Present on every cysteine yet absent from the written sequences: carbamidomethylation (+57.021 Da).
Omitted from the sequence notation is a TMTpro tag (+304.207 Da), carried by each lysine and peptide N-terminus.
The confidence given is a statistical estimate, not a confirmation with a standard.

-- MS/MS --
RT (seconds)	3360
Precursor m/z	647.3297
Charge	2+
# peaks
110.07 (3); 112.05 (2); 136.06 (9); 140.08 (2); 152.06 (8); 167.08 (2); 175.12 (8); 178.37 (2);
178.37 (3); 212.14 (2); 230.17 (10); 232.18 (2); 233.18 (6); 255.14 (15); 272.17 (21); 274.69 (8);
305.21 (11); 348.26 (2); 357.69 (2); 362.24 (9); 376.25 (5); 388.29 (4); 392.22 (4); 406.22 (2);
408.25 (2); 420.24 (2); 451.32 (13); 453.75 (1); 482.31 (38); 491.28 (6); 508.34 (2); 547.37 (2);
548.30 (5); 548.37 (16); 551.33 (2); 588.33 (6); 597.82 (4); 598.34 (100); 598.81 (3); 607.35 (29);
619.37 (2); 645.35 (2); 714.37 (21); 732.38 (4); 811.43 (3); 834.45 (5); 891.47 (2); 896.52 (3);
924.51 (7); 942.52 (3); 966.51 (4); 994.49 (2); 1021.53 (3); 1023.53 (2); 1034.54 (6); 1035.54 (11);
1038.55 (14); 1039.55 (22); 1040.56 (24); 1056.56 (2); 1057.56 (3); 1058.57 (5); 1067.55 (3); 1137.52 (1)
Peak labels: 175.12 = y1 | 255.14 = y2-NH3 | 272.17 = y2 | 305.21 = whole tag | 362.24 = b1 | 482.31 = y4 | 551.33 = y5-H3PO4 | 588.33 = b3 | 598.34 = parent-H3PO4++ | 645.35 = b4 | 714.37 = b5-H3PO4 | 811.43 = b6-H3PO4 | 834.45 = y8-H3PO4 | 924.51 = b7-H3PO4
Sequence: GPEGS(+79.97)PLPR [high, 99%]
Mods: phosphorylation on S5
Calculated monoisotopic mass: 1292.6451 Da
Precursor mass error: -0.2 ppm
Explained intensity: 47%
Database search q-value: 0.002
Protein match: Transforming, acidic coiled-coil containing protein 2 (Tacc2, E9Q8T1)
Neutral mass: 1292.645 Da
Residues whose order the peaks leave open: P2-E3, P6-L7

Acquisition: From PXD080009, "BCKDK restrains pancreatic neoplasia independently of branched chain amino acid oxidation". The sample was obtained from Mus musculus. Experimental condition: material: pancreas tissue; extract: phosphopeptide enrichment (Fe-NTA). enzyme=trypsin. Spectra from Orbitrap Fusion Lumos, fragmentation method HCD.